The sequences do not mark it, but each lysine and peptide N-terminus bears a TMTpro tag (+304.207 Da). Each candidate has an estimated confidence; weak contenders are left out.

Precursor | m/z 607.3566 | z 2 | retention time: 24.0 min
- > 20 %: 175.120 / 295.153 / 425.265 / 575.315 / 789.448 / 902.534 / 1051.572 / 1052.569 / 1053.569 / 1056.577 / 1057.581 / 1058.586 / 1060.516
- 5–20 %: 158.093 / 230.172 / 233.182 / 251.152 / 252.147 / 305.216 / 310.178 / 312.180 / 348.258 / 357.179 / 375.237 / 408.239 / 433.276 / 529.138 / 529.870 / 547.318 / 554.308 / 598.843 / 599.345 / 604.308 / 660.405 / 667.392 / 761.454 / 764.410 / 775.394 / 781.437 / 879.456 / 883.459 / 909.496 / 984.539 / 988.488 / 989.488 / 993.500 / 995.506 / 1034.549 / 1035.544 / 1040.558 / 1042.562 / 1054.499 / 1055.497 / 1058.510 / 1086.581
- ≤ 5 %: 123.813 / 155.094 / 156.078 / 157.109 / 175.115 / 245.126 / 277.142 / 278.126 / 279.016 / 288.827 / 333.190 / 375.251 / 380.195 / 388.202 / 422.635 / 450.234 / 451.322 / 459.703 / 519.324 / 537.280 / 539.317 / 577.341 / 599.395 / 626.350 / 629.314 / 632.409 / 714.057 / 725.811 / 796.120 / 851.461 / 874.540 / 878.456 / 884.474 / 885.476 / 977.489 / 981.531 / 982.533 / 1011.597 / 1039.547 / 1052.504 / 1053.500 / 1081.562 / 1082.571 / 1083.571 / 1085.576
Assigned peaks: y1-H2O = 157.109, y1-NH3 = 158.093, y1 = 175.120, y2-NH3 = 295.153, tag ion = 305.216, y2 = 312.180, int NLE = 357.179, int EIH = 380.195, y3-NH3 = 408.239, y3 = 425.265, b1 = 433.276, a2 = 519.324, y4-NH3 = 537.280, b2 = 547.318, y4 = 554.308, prec-NH3^2 = 598.843, prec-NH3^2+i = 599.345, a3 = 632.409, b3 = 660.405, y5 = 667.392, a4 = 761.454, y6-NH3 = 764.410, y6 = 781.437, b4 = 789.448, a5 = 874.540, b5 = 902.534
Peptide call: QNLEIHR
Certainty: confident
Chemical formula: C46[13C]7H89N15[15N]2O15
Theoretical neutral mass: 1212.6900 Da
Error: +7.2 ppm
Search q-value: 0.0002
Precursor neutral mass: 1212.699 Da
Stretches of unproven order: none

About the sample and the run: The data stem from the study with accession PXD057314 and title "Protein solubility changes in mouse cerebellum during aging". The specimen is from Mus musculus. Enzyme: trypsin. These are HCD spectra acquired on Orbitrap Exploris 480.